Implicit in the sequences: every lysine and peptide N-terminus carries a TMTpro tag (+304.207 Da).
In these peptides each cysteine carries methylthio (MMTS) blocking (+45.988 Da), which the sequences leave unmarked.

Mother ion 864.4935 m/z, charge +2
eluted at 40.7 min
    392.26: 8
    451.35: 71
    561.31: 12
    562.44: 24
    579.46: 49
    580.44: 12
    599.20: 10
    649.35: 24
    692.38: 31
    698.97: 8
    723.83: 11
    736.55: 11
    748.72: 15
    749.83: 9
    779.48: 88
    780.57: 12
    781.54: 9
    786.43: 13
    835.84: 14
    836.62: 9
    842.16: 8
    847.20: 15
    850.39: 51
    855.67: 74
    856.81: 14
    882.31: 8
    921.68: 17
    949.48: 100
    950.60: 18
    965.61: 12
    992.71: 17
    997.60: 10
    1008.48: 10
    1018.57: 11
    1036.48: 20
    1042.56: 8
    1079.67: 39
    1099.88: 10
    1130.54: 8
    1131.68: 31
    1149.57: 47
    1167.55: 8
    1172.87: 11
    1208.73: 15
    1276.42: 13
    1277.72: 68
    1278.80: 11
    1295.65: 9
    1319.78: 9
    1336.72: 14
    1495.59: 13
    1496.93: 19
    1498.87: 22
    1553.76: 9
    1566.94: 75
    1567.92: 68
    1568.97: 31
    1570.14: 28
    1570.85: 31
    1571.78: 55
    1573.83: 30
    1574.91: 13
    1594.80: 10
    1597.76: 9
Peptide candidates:
* SQESNVSIQK - 99%
Molecular formula: C61[13C]14H128N16[15N]4O25; Monoisotopic mass: 1726.9711 Da; Error: +0.8 ppm; Bond coverage: 9 of 9; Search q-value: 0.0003; Protein: Thyroid receptor-interacting protein 11 (TRIP11, Q15643); Residues: 595-604; Organism: Homo sapiens; Order taken from the database: none
Fragment ions:
392.26  b1+
451.35  y1+
561.31  y2-H2O+
562.44  y2-NH3+
579.46  y2+
580.44  y2+ iso1
649.35  b3+
692.38  y3+
779.48  y4+
780.57  y4+ iso1
850.39  b5+
855.67  parent-H2O++
949.48  b6+
950.60  b6+ iso1
992.71  y6+
1008.48  a7+
1018.57  b7-H2O+
1036.48  b7+
1079.67  y7+
1131.68  b8-H2O+
1149.57  b8+
1208.73  y8+
1277.72  b9+
1278.80  b9+ iso1
1319.78  y9-NH3+
1336.72  y9+

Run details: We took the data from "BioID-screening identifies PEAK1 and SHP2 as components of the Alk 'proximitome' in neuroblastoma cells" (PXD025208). Organism: Homo sapiens. Proteins were proteolysed with trypsin. Fragmentation by CID; spectra measured on Orbitrap Fusion Lumos. MS2 resolution: low (0.5 m/z tolerance).